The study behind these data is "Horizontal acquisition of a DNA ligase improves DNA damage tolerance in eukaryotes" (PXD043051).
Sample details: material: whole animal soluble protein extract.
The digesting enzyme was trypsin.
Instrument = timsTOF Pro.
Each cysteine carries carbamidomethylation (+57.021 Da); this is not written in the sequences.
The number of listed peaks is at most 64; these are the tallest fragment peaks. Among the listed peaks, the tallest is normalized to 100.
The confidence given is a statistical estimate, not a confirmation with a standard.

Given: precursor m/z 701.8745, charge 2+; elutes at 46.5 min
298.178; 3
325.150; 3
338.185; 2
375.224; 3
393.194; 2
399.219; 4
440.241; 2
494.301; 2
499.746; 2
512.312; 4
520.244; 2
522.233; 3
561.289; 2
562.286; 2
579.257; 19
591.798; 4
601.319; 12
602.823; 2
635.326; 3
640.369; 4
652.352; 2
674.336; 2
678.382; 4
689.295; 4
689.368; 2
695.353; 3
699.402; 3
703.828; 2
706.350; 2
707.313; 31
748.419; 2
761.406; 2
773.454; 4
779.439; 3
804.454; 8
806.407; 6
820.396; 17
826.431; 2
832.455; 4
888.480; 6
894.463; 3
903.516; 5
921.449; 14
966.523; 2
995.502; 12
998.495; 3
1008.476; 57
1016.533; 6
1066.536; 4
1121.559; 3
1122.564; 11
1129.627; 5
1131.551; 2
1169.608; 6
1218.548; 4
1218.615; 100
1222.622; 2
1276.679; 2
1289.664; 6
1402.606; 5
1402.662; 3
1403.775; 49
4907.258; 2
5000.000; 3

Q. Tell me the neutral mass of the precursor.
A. 1401.734 Da; that is (m/z − 1.00728) times 2.

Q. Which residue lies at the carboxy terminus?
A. Arginine (R).

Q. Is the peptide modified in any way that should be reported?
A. None to report.

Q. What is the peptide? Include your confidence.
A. LAPISTLQGESMR 99%

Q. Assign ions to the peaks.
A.
int. PIS 298.178
y3 393.194
y4 522.233
y10(2+) 561.289
y5 579.257
int. PISTLQ 640.369
y6-H2O 689.295
y6 707.313
y7 820.396
y8 921.449
y9 1008.476
y10 1121.559
y11 1218.615
y12 1289.664

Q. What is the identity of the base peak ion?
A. Ion: y11. m/z: 1218.615. Corresponds to the last 11 residues (PISTLQGESMR), charge 1+.